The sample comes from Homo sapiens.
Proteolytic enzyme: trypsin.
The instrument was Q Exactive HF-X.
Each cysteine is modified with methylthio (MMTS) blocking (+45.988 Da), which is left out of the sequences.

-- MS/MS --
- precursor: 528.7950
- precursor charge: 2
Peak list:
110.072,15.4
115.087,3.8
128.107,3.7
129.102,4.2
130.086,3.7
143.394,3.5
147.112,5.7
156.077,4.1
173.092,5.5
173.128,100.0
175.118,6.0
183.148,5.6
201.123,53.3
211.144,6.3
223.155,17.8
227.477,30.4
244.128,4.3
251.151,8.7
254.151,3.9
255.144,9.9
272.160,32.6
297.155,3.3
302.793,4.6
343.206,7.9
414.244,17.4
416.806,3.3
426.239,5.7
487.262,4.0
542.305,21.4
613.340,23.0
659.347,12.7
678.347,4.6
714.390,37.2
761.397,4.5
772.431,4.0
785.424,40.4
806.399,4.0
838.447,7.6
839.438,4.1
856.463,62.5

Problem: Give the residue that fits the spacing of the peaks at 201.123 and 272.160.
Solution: Observed 71.037, residue mass 71.037, matched to alanine (A).

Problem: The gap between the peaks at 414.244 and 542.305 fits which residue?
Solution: The match is glutamine (Q): gap 128.061, residue mass 128.059.

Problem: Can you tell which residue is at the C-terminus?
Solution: R = arginine.

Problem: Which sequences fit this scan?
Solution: SLAATAQAAPR
Match confidence: 0.99

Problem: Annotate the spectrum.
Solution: [(173.128, "a2+"), (856.463, "y9+"), (201.123, "b2+"), (785.424, "b9+"), (714.390, "b8+"), (272.160, "b3+"), (613.340, "y6+"), (542.305, "y5+"), (414.244, "y4+"), (255.144, "y2-NH3+"), (343.206, "y3+"), (838.447, "y9-H2O+"), (175.118, "y1+"), (426.239, "b5-H2O+"), (173.092, "int. AT"), (244.128, "int. AAT"), (839.438, "y9-NH3+"), (254.151, "b3-H2O+")]

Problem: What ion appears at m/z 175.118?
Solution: You are looking at y1+ at m/z 175.118, which corresponds to the last residue (R), charge 1+.